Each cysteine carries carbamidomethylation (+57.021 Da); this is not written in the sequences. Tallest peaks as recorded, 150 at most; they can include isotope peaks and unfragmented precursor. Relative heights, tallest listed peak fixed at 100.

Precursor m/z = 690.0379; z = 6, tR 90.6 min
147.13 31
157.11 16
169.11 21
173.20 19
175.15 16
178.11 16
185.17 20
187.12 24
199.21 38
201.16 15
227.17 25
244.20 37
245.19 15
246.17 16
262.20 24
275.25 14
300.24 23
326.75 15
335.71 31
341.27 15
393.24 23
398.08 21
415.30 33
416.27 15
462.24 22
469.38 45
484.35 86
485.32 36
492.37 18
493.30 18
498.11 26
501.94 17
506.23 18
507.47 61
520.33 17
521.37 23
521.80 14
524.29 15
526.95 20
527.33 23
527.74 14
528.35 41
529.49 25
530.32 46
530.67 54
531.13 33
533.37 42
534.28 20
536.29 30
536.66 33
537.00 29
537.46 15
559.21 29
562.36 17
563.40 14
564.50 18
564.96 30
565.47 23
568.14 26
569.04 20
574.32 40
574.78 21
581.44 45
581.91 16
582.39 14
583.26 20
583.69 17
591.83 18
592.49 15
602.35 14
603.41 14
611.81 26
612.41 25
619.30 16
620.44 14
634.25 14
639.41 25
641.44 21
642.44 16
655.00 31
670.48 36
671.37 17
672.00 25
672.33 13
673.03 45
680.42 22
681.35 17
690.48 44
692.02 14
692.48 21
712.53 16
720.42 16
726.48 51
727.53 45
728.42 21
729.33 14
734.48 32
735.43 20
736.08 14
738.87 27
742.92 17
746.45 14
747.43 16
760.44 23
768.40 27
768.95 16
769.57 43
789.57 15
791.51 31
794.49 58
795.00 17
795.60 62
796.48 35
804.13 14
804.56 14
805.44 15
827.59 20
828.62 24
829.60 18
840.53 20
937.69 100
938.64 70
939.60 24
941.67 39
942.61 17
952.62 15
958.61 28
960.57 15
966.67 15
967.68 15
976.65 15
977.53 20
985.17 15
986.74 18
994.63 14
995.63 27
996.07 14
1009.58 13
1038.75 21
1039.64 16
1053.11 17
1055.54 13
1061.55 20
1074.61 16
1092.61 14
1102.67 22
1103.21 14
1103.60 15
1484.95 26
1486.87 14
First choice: LRVDPVNFKLLSHSLLVTLACHHPSDFTPAVHASLDK (firm, 99%)
Precursor error: +0.0 ppm | Bond coverage: 17 of 36 | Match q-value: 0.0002 | Measured neutral mass: 4134.184 Da | Residues whose order the peaks leave open: L1-D4, K9-S14, L15-V17, T18-L19, A20-H23, P24-F27, A33-L35
Assigned peaks: 147.13 [y1] | 262.20 [y2] | 533.37 [y5] | 670.48 [y6] | 769.57 [y7] | 840.53 [y8] | 937.69 [y9] | 469.38 [y9++] | 1038.75 [y10] | 1484.95 [y14] | 995.63 [y18++] | 1102.67 [y20++] | 484.35 [b4] | 581.44 [b5] | 680.42 [b6] | 794.49 [b7] | 398.08 [b7++] | 941.67 [b8] | 804.13 [b14++] | 966.67 [b17++] | 485.32 [b4 isotope] | 534.28 [y5 isotope] | 671.37 [y6 isotope] | 938.64 [y9 isotope] | 942.61 [b8 isotope] | 1039.64 [y10 isotope]

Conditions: Proteins were subjected to digestion with trypsin. Fragmentation used: HCD. Fragment m/z values are accurate only to about 0.5.